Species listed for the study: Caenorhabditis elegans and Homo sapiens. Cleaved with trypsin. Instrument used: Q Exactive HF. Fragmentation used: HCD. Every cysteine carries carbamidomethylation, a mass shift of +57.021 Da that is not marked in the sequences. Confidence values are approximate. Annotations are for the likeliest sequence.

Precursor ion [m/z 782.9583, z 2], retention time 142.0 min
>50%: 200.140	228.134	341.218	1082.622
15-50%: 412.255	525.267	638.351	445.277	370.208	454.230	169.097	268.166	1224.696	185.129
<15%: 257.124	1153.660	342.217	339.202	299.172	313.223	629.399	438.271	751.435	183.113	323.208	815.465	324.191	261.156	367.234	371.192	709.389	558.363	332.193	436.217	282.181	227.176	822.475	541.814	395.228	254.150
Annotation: y2 = 261.16; y3 = 332.19; y4 = 445.28; y5 = 558.36; y6 = 629.40; y8 = 815.47; y11 = 1082.62; y11^2 = 541.81; y12 = 1153.66; y13 = 1224.70; b2 = 228.13; b3 = 341.22; b4 = 412.26; b3-H2O = 323.21; b3-NH3 = 324.19; b4-NH3 = 395.23; a2 = 200.14; a3 = 313.22; int(AP) = 169.10; int(LA) = 185.13; int(LL) = 227.18; int(PAV) = 268.17; int(LAN) = 299.17; int(APAV) = 339.20; int(ADAI) = 371.19; int(PAVAD) = 454.23; int(PAVADA) = 525.27
Sequence: NLLAAPAVADAILANK, 99%
Mods: none; Theoretical neutral mass: 1563.8984 Da; Precursor mass error: +2.3 ppm; Share of listed intensity explained: 80%; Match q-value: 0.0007; Organism: Caenorhabditis elegans; Neutral mass: 1563.902 Da; Cleavage: one end was not made by the enzyme; Order not shown by the fragments: N1-L2, P6-V8, A9-D10, N15-K16